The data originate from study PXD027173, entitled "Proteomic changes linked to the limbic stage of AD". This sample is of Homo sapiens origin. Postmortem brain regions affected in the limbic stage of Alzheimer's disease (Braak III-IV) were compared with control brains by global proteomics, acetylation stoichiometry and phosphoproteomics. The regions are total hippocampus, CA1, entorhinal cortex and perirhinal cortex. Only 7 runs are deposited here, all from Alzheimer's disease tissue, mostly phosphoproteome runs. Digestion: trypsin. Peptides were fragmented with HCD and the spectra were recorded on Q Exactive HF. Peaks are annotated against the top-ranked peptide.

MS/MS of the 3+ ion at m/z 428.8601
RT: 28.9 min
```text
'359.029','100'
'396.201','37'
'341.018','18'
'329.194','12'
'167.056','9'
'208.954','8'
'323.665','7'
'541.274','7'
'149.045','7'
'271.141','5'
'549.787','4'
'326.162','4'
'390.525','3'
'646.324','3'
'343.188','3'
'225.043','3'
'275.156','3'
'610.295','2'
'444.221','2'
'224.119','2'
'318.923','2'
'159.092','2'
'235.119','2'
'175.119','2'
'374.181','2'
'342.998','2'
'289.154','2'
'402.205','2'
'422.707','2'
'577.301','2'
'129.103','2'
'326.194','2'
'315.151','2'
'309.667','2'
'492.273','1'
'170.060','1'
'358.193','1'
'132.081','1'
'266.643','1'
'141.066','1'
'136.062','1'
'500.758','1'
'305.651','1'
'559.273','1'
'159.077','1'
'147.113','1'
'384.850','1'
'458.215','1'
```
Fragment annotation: 159.092 = imm(W) | 175.119 = y1 | 271.141 = y5++ | 289.154 = b4++ | 305.651 = y6-H3PO4++ | 323.665 = b5-H3PO4++ | 326.162 = b2-NH3 | 329.194 = y3 | 343.188 = b2 | 374.181 = y7-H3PO4++ | 396.201 = prec-H3PO4+++ | 422.707 = y8-H3PO4++ | 444.221 = y4 | 458.215 = b8-H3PO4++ | 500.758 = y9-H3PO4++ | 541.274 = y5 | 577.301 = b4 | 610.295 = y6-H3PO4 | 646.324 = b5-H3PO4
Top hit: WRPHS[+79.9663]PDGPR - 0.99
Molecular formula: C53H78N19O17P
Monoisotopic mass: 1283.5561 Da
Error: +1.9 ppm
Share of listed intensity explained: 34%
Backbone bonds with an ion: 6 of 9
Protein: GRB10-interacting GYF protein 2 (GIGYF2, Q6Y7W6)
Location: 232-241